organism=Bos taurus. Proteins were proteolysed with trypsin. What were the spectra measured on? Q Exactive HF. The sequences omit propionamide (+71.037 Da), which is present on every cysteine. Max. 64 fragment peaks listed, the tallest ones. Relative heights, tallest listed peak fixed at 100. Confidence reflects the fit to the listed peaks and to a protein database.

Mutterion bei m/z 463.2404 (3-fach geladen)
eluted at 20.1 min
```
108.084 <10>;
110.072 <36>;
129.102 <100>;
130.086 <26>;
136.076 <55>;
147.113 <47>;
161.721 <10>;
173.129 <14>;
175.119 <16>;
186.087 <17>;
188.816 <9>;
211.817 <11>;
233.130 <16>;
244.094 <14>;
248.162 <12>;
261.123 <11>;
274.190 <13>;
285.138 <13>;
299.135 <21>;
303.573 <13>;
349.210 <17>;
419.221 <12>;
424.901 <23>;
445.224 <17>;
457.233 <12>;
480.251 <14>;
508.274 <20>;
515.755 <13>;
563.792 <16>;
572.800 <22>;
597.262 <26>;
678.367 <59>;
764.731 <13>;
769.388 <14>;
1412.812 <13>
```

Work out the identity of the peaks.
[(110.07, "imm. H"), (129.10, "y1-H2O"), (130.09, "y1-NH3"), (147.11, "y1"), (248.16, "y2"), (299.14, "b5 2+"), (349.21, "y3"), (424.90, "y11 3+"), (457.23, "p-H2O 3+"), (508.27, "y9 2+"), (563.79, "y10-H2O 2+"), (572.80, "y10 2+"), (597.26, "b5"), (678.37, "y6")]

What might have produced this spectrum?
- DKESHLSELTTK [99%]